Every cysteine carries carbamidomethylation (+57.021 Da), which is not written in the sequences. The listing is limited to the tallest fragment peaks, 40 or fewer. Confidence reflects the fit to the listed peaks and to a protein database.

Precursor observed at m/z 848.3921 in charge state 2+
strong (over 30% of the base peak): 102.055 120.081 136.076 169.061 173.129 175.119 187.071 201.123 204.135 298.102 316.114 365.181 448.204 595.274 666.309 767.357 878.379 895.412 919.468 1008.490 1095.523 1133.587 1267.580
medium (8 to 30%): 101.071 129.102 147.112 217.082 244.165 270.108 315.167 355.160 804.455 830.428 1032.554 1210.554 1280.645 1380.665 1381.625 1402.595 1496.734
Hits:
1. EGELGDSLQTAFDEGK (99%)
Monoisotopic mass: 1694.7635 Da
Share of listed intensity explained: 69%
Bonds covered: 13 of 15
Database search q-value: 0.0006
Residues the ladder does not order: E1-G2, D13-E14
Fragment assignments:
  316.114 b(3)
  1267.580 y(12)
  767.357 y(7)
  173.129 internal SL-CO
  120.081 Imm-F
  298.102 b(3)-H2O
  595.274 y(5)
  895.412 y(8)
  1095.523 y(10)
  448.204 y(4)
  666.309 y(6)
  187.071 b(2)
  102.055 a(1)
  1008.490 y(9)
  204.135 y(2)
  201.123 internal SL
  169.061 b(2)-H2O
  129.102 y(1)-H2O
  1210.554 y(11)
  147.112 y(1)
  315.167 y(3)-H2O
  1380.665 y(13)
  101.071 Imm-Q

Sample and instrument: The proteins had been digested by trypsin. Fragmentation = HCD.